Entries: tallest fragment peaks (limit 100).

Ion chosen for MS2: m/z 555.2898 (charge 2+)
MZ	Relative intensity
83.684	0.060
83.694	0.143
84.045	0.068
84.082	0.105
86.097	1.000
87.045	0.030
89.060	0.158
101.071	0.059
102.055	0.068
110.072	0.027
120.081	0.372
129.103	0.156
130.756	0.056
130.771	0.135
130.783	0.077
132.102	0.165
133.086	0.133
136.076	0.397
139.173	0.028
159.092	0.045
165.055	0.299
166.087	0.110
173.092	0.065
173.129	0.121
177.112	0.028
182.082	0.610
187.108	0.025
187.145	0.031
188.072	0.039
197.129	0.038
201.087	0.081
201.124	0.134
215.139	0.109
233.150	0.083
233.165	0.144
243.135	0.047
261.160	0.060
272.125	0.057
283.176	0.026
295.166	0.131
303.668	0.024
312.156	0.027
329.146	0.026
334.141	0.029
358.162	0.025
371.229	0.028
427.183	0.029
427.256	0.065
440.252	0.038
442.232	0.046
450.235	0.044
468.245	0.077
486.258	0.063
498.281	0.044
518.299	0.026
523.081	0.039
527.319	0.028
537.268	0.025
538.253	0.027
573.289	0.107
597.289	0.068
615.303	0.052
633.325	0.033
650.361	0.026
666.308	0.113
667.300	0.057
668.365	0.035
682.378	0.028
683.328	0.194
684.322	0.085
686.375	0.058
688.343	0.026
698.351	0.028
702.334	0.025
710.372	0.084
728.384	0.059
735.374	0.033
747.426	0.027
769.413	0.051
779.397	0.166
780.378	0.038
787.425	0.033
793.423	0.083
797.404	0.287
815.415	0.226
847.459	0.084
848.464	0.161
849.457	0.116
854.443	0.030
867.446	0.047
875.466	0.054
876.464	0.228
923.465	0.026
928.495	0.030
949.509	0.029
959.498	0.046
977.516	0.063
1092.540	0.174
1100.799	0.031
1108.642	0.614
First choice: ELKDEISLY (0.99)
Calculated mass: 1108.5652 Da | Precursor error: -0.1 ppm | Intensity explained: 36% | Cleavages seen: 7 of 8 | Protein match: Centrosomal protein of 152 kDa (CEP152, O94986) | Position in protein: 476-484 | Residues whose order the peaks leave open: E1-L2
Fragment ions: imm L/I 86.097, y1+ 182.082, imm Y 136.076, b7-H2O+ 797.404, b7+ 815.415, y2+ 295.166, a2+ 215.139, imm K-NH3 84.082, b6-H2O+ 710.372, b4-H2O+ 468.245, b5-H2O+ 597.289, imm E-H2O 84.045, a1+ 102.055, b4+ 486.258, b6+ 728.384, b5+ 615.303, y7+ 867.446, b2+ 243.135, a7+ 787.425, b8+ 928.495, b3+ 371.229, internal DEI 358.162

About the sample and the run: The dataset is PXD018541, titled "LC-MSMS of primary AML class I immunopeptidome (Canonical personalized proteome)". Sample organism: Homo sapiens. Sample conditions: material: xenograft tumor from NSG mouse; clinical group: acute myeloid leukemia; extract: MHC class I peptides. The peptides were measured without protease digestion. Instrument | Q Exactive HF.